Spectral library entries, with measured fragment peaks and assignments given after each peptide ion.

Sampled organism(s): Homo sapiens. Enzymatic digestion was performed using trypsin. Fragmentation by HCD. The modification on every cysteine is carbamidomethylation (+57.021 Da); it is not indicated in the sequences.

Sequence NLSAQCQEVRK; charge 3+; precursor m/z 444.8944
-----
101.071 22 [imm Q]
129.102 11 [y1-H2O]
131.081 20 [internal SA-CO]
133.043 6 [imm C(cam)]
141.102 9
147.113 8 [y1]
155.118 19
159.076 15 [internal SA]
183.113 27
200.103 8 [internal AQ]
200.139 100 [a2]
211.107 6 [b2-NH3]
228.134 17 [b2]
254.149 6
281.113 14
282.144 11
303.213 12 [y2]
341.018 8
359.028 42
402.281 19 [y3]
410.210 28 [y6^2]
427.868 7
433.543 14
439.975 8
457.213 7
465.235 21 [y7-H2O^2]
465.727 50 [y7-NH3^2]
474.239 24 [y7^2]
492.238 8
509.758 38 [y8^2]
531.330 15
544.763 8 [y9-NH3^2]
553.274 88 [y9^2]
586.627 6
609.817 7 [y10^2]
614.809 12
659.385 19 [y5]
819.413 39 [y6]
930.446 8 [y7-NH3]
947.472 12 [y7]
-----
Match confidence: 99%